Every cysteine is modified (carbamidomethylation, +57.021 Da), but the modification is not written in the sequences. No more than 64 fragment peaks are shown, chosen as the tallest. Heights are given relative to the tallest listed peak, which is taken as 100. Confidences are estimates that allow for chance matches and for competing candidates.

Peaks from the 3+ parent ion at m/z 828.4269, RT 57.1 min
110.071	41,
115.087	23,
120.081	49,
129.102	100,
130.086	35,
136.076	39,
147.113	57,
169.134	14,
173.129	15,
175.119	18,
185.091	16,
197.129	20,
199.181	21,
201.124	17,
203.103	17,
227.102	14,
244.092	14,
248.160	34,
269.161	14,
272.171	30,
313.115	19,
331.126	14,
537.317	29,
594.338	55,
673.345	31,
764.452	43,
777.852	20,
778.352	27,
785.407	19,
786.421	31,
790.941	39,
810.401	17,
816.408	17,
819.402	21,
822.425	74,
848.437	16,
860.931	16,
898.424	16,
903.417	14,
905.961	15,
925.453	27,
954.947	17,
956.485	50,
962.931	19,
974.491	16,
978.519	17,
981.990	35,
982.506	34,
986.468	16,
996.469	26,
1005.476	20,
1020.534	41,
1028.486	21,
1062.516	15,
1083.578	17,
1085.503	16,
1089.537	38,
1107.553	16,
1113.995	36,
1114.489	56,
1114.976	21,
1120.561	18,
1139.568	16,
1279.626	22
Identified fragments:
mz,ion
147.113,y1
248.160,y2
790.941,y14++
848.437,y15++
905.961,y16++
956.485,y17++
1020.534,y18++
785.407,y21+++
244.092,b2
331.126,b3
673.345,b6
903.417,b8
954.947,b17++
1005.476,b18++
129.102,y1-H2O
130.086,y1-NH3
594.338,y11-NH3++
313.115,b3-H2O
996.469,b18-H2O++
822.425,precursor-H2O+++
136.076,immonium Y
Possible peptides:
1) ENSLKTDDYGRDLSSVQTLLTK (confidence 99%)
Modifications: none
Monoisotopic mass: 2482.2551 Da
Precursor error: +1.5 ppm
Explained intensity: 42%
Backbone bonds with an ion: 12 of 21
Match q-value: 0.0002
Order not shown by the fragments: Y9-Q17

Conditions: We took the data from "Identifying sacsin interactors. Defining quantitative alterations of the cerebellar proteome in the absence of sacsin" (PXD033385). Species listed for the study: Homo sapiens and Mus musculus. The study asks what sacsin, the protein lost in the neurodegenerative ataxia ARSACS, does in neurons. Endogenous sacsin was immunoprecipitated from SH-SY5Y cells differentiated into neurons, with SACS knockout cells as the negative control, to find its interactors. Label-free proteomics compared cerebella of 5-month-old Sacs knockout and wild-type mice (3 each, each injected twice). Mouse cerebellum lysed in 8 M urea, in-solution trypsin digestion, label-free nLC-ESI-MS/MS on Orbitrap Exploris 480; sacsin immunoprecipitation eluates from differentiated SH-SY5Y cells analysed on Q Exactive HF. Protease used: trypsin. Ion dissociation was performed by HCD.